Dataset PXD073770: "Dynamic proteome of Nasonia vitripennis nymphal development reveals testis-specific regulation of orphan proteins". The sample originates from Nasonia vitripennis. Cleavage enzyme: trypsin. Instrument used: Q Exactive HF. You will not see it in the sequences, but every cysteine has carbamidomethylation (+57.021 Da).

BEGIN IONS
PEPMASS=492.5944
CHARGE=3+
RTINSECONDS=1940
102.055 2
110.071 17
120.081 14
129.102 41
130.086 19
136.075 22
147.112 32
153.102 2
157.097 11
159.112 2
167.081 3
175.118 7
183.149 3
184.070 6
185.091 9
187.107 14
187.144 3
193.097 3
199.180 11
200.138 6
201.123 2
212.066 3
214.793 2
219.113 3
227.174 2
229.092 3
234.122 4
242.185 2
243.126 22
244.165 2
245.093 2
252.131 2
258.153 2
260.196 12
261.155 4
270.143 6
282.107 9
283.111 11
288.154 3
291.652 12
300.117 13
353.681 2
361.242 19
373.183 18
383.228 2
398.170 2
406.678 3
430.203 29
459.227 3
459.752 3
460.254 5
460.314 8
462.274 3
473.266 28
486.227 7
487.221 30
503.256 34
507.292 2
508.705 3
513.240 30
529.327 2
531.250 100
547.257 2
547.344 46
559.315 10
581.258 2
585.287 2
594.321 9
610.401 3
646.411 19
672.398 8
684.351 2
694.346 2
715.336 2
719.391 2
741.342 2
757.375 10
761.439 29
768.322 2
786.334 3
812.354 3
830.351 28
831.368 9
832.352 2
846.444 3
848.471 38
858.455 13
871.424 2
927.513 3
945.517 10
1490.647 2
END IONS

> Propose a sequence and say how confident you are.
RTDGTPSDVSVTLK 0.99

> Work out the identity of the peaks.
531.250  b5
547.344  y5
129.102  y1-H2O
848.471  y8
503.256  a5
147.112  y1
513.240  b5-H2O
761.439  y7
430.203  b4
473.266  y9(2+)
361.242  y3
646.411  y6
130.086  y1-NH3
373.183  b3
187.107  VS internal
300.117  PSD internal
260.196  y2
157.097  PS-CO internal
945.517  y9
185.091  PS internal
282.107  PSD-H2O internal
460.314  y4
270.143  SVT-H2O internal
288.154  SVT internal
812.354  b8-H2O
927.513  y9-H2O
406.678  b8-H2O(2+)
167.081  PS-H2O internal
715.336  b7
201.123  VT internal
242.185  y2-H2O
585.287  PSDVSV internal
159.112  VS-CO internal
258.153  b2